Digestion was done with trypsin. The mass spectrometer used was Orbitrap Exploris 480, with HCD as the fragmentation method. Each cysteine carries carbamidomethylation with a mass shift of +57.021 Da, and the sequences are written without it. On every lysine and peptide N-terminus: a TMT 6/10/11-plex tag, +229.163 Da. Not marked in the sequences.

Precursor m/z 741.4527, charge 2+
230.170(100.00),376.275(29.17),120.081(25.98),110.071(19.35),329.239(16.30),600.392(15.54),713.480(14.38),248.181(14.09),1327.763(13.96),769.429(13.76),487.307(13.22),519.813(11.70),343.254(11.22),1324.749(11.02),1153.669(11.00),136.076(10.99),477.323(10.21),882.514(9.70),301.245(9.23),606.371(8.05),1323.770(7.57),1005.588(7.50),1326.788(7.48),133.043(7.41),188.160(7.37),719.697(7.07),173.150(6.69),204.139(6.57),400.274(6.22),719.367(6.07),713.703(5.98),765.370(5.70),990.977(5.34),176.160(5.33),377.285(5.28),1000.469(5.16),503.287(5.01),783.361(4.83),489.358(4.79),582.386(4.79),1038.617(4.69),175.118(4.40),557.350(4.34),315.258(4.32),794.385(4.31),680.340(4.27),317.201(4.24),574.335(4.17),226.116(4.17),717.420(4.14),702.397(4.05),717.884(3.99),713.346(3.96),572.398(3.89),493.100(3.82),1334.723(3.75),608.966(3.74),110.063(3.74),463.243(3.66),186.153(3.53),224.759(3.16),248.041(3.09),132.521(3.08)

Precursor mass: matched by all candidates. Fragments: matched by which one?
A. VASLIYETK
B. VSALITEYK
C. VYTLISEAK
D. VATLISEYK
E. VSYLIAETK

Answer A: VASLIYETK.

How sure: 0.99
Matched peaks: 136.076 (immonium Y), 230.170 (intact tag), 301.245 (a1), 329.239 (b1), 376.275 (y1), 400.274 (b2), 477.323 (y2), 487.307 (b3), 572.398 (a4), 582.386 (b4-H2O), 600.392 (b4), 606.371 (y3), 713.480 (b5), 769.429 (y4), 882.514 (y5), 1005.588 (b7), 1153.669 (y8)